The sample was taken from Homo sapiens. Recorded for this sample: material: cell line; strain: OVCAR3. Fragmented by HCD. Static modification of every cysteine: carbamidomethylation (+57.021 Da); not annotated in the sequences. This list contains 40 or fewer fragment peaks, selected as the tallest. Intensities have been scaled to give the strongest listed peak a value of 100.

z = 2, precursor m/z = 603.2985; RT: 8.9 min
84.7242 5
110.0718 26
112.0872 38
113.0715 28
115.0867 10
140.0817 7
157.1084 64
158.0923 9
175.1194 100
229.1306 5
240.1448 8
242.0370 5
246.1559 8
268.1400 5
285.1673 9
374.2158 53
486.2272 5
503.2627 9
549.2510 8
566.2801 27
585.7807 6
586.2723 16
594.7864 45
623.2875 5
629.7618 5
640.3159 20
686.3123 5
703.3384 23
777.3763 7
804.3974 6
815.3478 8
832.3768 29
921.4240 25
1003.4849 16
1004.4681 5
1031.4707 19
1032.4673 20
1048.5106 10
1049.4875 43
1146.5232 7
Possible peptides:
1. RQGSHHEQAR | 99%
Calculated mass: 1204.5810 Da
Precursor mass error: +1.2 ppm
Matched intensity: 84%
Backbone bonds with an ion: 8 of 9
Protein match: Filaggrin (FLG, P20930)
Taxon: Homo sapiens
Order not fixed by the main ion series: G3-S4
Annotated peaks: y1 at 175.1194 | y1-H2O at 157.1084 | y3 at 374.2158 | prec-NH3 2+ at 594.7864 | y9 at 1049.4875 | immonium R-NH3 at 112.0872 | b7 at 832.3768 | b5 at 566.2801 | immonium H at 110.0718 | y8 at 921.4240 | b6 at 703.3384 | y9-NH3 at 1032.4673 | y5 at 640.3159 | b9 at 1031.4707 | a9 at 1003.4849 | y1-NH3 at 158.0923 | y4 at 503.2627 | b2 at 285.1673 | b5-NH3 at 549.2510 | b7-NH3 at 815.3478 | y2 at 246.1559 | y6 at 777.3763 | y2-NH3 at 229.1306 | b2-NH3 at 268.1400 | y4-NH3 at 486.2272 | b6-NH3 at 686.3123 | y5-NH3 at 623.2875